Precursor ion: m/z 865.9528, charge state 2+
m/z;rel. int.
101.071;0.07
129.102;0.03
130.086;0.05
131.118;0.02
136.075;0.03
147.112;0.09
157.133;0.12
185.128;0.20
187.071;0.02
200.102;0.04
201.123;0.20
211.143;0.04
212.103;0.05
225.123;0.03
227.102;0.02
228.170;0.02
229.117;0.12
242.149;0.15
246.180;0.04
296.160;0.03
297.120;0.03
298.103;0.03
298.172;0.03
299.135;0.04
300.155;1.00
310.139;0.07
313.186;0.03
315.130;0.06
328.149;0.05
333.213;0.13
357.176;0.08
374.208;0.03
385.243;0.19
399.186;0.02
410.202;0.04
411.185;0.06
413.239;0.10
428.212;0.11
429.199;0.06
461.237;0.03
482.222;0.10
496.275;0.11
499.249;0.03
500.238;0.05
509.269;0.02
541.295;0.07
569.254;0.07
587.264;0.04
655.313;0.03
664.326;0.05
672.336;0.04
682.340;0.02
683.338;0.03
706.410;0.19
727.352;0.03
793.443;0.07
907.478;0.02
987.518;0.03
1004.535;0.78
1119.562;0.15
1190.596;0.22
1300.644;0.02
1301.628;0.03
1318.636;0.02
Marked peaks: 147.112 -> y1, 246.180 -> y2, 333.213 -> y3, 496.275 -> y4, 706.410 -> y6, 793.443 -> y7, 907.478 -> y8, 1004.535 -> y9, 1119.562 -> y10, 1190.596 -> y11, 185.128 -> b2, 300.155 -> b3, 413.239 -> b4, 541.295 -> b5, 727.352 -> b7, 129.102 -> y1-H2O, 130.086 -> y1-NH3, 228.170 -> y2-H2O, 987.518 -> y9-NH3, 1300.644 -> y12-H2O, 1301.628 -> y12-NH3, 157.133 -> a2, 385.243 -> a4, 187.071 -> internal AD, 200.102 -> internal QA, 201.123 -> internal DL-CO, 211.143 -> internal PL, 212.103 -> internal PN, 229.117 -> internal DL, 242.149 -> internal LQ, 299.135 -> internal PNS, 313.186 -> internal LQA, 315.130 -> internal QAD, 357.176 -> internal DLQ, 374.208 -> internal PLY, 428.212 -> internal ADLQ, 461.237 -> internal SPLY, 509.269 -> internal PNSPL, 672.336 -> internal PNSPLY, 101.071 -> immonium Q, 136.075 -> immonium Y
ID: LADLQADPNSPLYSVK (confident)
Precursor mass error: +1.4 ppm | Explained intensity: 84% | Bonds covered: 13 of 15 | Protein: ATP-dependent RNA helicase DBP5 (DASC09_036090, A0AAV5QP97) | Location: 81-96 | Residues whose order the peaks leave open: L1-A2, P11-L12

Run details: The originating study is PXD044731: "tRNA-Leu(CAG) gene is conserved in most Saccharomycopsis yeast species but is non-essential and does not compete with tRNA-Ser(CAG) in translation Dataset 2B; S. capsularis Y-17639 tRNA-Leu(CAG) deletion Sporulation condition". The sample comes from Saccharomycopsis capsularis. The study asks whether the conserved tRNA-Leu(CAG) gene in Saccharomycopsis yeasts, which translate CUG as serine, contributes to translation, particularly during sporulation. This dataset covers a tRNA-Leu(CAG) deletion strain of S. capsularis grown under sporulation conditions, analysed by shotgun proteomics to check how CUG codons are translated. Proteins were proteolysed with trypsin. The instrument used was Q Exactive. Processing: isotope clusters collapsed and converted to charge 1; other peaks left as measured.